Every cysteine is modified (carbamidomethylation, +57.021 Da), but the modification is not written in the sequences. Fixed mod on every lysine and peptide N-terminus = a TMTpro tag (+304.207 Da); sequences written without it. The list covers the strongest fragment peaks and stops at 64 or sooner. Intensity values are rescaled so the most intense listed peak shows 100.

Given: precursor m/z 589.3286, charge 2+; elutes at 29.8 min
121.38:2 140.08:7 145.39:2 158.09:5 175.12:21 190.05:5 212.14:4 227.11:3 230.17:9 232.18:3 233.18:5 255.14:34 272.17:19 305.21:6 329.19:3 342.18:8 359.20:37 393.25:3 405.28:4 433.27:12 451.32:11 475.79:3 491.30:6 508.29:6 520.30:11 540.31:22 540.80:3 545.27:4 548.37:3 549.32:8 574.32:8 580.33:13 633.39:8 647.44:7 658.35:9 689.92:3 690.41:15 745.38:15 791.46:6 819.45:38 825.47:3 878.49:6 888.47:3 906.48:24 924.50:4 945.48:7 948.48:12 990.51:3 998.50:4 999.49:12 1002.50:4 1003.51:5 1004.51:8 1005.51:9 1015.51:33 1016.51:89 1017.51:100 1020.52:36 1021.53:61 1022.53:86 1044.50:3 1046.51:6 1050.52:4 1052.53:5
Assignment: QSLGESPR [99%]
Mods: only the fixed ones; Precursor error: +0.3 ppm; Matched intensity: 32%; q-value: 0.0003; Organism: Homo sapiens; Order taken from the database: none
What each peak is:
121.38 2 ?
140.08 7 ?
145.39 2 ?
158.09 5 y1-NH3
175.12 21 y1
190.05 5 ?
212.14 4 ?
227.11 3 ?
230.17 9 ?
232.18 3 ?
233.18 5 ?
255.14 34 y2-NH3
272.17 19 y2
305.21 6 intact tag
329.19 3 ?
342.18 8 y3-NH3
359.20 37 y3
393.25 3 ?
405.28 4 a1
433.27 12 b1
451.32 11 ?
475.79 3 ?
491.30 6 ?
508.29 6 ?
520.30 11 b2
540.31 22 ?
540.80 3 ?
545.27 4 y5
548.37 3 ?
549.32 8 ?
574.32 8 ?
580.33 13 precursor-H2O(2+)
633.39 8 b3
647.44 7 ?
658.35 9 y6
689.92 3 ?
690.41 15 b4
745.38 15 y7
791.46 6 a5
819.45 38 b5
825.47 3 ?
878.49 6 a6
888.47 3 b6-H2O
906.48 24 b6
924.50 4 ?
945.48 7 ?
948.48 12 ?
990.51 3 ?
998.50 4 ?
999.49 12 ?
1002.50 4 ?
1003.51 5 ?
1004.51 8 ?
1005.51 9 ?
1015.51 33 ?
1016.51 89 ?
1017.51 100 ?
1020.52 36 ?
1021.53 61 ?
1022.53 86 ?
1044.50 3 ?
1046.51 6 ?
1050.52 4 ?
1052.53 5 ?

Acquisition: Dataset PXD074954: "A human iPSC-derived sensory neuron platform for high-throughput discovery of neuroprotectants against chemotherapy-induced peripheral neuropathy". The sample comes from Homo sapiens. The study builds a human iPSC-derived sensory neuron model of paclitaxel-induced axon degeneration and screens kinase inhibitors for neuroprotection, identifying STE20 kinases (MAP4K4, MINK1, TNIK) as targets. This dataset holds the 24 high-pH reversed-phase fractions of one TMTpro 18plex phosphoproteome multiplex, in which the compared conditions are mixed within each run. Conditions of this sample: run type: fraction series; extract: Fe-NTA phosphopeptide enrichment; fraction: 9. The proteins had been digested by trypsin. How were the spectra acquired? On Orbitrap Ascend, using HCD.